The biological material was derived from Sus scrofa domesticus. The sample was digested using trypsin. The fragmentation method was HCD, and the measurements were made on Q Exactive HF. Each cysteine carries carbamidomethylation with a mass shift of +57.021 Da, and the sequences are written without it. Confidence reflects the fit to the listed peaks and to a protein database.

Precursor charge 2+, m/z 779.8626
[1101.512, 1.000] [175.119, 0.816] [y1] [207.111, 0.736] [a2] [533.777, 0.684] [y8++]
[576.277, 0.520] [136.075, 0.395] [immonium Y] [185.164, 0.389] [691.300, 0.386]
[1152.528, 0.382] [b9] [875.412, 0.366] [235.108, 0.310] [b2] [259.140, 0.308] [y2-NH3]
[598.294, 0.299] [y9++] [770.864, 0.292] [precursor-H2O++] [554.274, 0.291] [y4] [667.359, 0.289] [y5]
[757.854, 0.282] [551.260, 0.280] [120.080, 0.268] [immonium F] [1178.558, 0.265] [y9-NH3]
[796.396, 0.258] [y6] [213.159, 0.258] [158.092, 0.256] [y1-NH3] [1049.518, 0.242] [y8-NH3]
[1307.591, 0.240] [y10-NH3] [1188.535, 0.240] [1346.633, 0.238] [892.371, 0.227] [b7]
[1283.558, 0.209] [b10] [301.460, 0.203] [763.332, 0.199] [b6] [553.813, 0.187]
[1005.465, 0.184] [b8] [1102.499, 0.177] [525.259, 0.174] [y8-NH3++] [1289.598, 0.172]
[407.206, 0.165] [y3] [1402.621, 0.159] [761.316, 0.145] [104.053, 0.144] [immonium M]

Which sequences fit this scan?
AYEENRELFMTR (prob. 0.90)

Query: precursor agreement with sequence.
m/z calculated: 779.8696. Resulting error: -8.9 ppm.

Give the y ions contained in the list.
y1, y3, y4, y5, y6, y8 and y9.